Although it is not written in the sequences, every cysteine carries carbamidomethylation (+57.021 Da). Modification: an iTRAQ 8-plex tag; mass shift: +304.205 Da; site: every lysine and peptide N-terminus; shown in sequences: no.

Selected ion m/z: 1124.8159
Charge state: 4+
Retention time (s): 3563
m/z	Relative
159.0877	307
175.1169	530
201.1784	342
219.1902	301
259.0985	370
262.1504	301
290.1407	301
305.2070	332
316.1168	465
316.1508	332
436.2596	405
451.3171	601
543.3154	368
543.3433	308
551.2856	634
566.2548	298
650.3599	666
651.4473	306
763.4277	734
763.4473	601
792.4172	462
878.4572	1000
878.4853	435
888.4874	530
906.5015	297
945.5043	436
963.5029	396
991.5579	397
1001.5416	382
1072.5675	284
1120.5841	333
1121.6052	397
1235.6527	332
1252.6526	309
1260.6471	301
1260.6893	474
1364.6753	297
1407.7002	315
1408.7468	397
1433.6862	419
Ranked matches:
* MDVIDLEDESIDAEILNSMAVTNEHFSTALGSSNPSALR | probable, 90%
Precursor mass error: +14.8 ppm
Matched intensity: 44%
Cleavages seen: 14 of 38
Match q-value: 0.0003
Precursor neutral mass: 4495.234 Da
Interpreted peaks: y1+ (175.1169), internal SID (316.1508), b1+ (436.2596), y5+ (543.3154), b2+ (551.2856), b3+ (650.3599), b4+ (763.4277), b5+ (878.4572), b6+ (991.5579), y10+ (1001.5416), y11+ (1072.5675), b7+ (1120.5841), y13+ (1260.6471), b9+ (1364.6753), y14+ (1407.7002), b10-H2O+ (1433.6862)

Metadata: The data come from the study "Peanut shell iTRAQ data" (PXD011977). The analysed material came from Arachis hypogaea. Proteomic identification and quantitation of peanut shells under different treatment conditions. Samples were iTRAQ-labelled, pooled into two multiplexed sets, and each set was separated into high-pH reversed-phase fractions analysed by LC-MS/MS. Recorded for this sample: run type: fraction series; material: shell; extract: high-pH reversed-phase peptide fraction; itraq channels: mixed treatment conditions. Proteins were proteolysed with trypsin. The mass spectrometer was TripleTOF 5600.